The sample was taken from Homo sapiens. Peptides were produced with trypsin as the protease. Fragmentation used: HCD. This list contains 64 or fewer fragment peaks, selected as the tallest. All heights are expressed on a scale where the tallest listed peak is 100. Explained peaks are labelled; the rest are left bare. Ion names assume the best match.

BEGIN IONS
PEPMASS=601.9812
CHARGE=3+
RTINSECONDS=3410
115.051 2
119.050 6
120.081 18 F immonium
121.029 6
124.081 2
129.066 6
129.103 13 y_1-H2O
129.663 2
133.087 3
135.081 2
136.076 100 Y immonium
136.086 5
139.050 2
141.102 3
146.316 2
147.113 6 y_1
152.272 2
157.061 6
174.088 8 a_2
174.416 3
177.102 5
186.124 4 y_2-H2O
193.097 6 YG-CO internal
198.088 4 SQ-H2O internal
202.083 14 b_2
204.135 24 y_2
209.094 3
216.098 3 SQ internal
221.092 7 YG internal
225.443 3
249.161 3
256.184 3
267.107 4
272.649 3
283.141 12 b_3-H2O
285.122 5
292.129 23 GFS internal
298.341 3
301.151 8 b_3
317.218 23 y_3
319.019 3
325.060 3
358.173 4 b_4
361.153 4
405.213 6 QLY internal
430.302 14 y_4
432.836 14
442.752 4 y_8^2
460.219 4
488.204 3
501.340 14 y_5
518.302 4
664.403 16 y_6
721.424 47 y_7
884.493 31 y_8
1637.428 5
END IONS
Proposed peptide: NSVGFSSQLYGYALLGK (confidence 99%)
Modifications: none | Formula: C83H126N20O25 | Intensity explained: 77% | Bond coverage: 11 of 16 | Protein's organism: Homo sapiens | Stretches of unproven order: N1-S2, F5-L9